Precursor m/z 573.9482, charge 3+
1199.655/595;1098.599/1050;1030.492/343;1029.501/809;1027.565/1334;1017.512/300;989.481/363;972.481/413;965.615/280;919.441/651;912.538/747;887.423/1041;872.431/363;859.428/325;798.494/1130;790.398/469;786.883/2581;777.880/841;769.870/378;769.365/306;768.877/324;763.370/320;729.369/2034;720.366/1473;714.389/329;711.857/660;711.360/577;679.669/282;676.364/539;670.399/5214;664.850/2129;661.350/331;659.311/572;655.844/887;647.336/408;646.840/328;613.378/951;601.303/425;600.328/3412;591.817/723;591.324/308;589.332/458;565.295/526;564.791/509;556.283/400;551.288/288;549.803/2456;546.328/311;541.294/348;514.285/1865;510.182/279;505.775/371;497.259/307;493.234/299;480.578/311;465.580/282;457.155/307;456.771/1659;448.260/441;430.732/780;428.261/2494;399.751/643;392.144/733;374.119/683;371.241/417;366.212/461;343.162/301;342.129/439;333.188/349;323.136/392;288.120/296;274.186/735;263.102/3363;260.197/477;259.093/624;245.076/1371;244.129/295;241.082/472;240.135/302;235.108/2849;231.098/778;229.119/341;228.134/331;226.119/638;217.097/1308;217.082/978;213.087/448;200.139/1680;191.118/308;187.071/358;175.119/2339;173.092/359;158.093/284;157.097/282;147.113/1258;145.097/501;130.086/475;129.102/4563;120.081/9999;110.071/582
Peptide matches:
  FDEETAN[+0.9840]NKGGKGPVR (very high, 99%)
Modifications: deamidation on N7 | Elemental formula: C72H114N22O27 | Calculated monoisotopic mass: 1718.8224 Da | Bonds covered: 14 of 15 | Organism: Homo sapiens | Measured neutral mass: 1718.823 Da | Order taken from the database: G11-K12
Matched peaks:
175.12	y1
274.19	y2
371.24	y3
428.26	y4
613.38	y6
670.40	y7
798.49	y8
399.75	y8(2+)
912.54	y9
456.77	y9(2+)
1027.57	y10
514.29	y10(2+)
1098.60	y11
549.80	y11(2+)
1199.66	y12
600.33	y12(2+)
664.85	y13(2+)
729.37	y14(2+)
786.88	y15(2+)
263.10	b2
392.14	b3
158.09	y1-17
448.26	y9-17(2+)
505.78	y10-17(2+)
541.29	y11-17(2+)
591.32	y12-18(2+)
591.82	y12-17(2+)
655.84	y13-18(2+)
720.37	y14-18(2+)
777.88	y15-18(2+)
235.11	a2
145.10	int TA-28
173.09	int TA
187.07	int AN[+0.9840]
213.09	int ET-18
217.08	int DE-28
231.10	int ET
241.08	int EE-18
245.08	int DE
259.09	int EE
288.12	int TAN[+0.9840]
374.12	int DEE
120.08	imm(F)

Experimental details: Organism(s): Homo sapiens. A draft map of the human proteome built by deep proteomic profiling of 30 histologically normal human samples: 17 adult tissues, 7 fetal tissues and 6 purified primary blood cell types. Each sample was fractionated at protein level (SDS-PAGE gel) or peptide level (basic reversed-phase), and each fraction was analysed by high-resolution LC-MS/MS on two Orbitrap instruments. Experimental condition: clinical group: histologically normal; time: adult; material: frontal cortex; extract: basic reversed-phase peptide fractionation; method: basic reversed-phase fractionation, LTQ Orbitrap Elite; fraction: 04. Protease used: trypsin. The experiment used HCD for fragmentation.